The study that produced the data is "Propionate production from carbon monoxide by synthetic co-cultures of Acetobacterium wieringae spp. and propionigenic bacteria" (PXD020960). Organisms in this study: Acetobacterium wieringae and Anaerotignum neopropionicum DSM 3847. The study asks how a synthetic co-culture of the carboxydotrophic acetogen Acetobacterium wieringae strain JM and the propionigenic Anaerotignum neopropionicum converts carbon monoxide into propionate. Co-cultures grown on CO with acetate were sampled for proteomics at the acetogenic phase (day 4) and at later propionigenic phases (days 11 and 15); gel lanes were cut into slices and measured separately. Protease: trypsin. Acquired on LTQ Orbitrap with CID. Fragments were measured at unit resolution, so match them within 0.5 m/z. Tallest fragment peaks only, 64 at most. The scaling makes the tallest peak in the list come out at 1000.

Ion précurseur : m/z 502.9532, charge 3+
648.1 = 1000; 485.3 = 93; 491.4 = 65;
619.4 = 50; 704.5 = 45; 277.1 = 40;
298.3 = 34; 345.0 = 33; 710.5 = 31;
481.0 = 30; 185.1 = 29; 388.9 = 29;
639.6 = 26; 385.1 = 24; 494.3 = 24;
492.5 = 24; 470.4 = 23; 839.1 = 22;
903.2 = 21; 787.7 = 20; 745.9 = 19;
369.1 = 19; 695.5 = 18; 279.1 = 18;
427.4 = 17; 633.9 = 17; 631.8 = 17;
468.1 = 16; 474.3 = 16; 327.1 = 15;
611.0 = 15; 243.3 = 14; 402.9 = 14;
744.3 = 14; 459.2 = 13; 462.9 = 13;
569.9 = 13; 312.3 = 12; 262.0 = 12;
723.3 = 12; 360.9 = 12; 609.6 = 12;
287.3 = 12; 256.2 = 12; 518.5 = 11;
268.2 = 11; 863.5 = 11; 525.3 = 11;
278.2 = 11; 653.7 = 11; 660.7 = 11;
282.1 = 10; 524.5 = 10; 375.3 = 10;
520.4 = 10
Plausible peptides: {"VIGVVDHVLHQYK": "99%"}
Mass error: +1.5 ppm; Bond coverage: 3 of 12; Protein: Alanine racemase (alr, A0A136WFE8); Location: 385-397; Taxon: Anaerotignum neopropionicum; Neutral mass: 1505.838 Da; Order not fixed by the main ion series: V4-K13
Identified fragments:
y11 2+: 648.1
y10 2+: 619.4
y12 2+: 704.5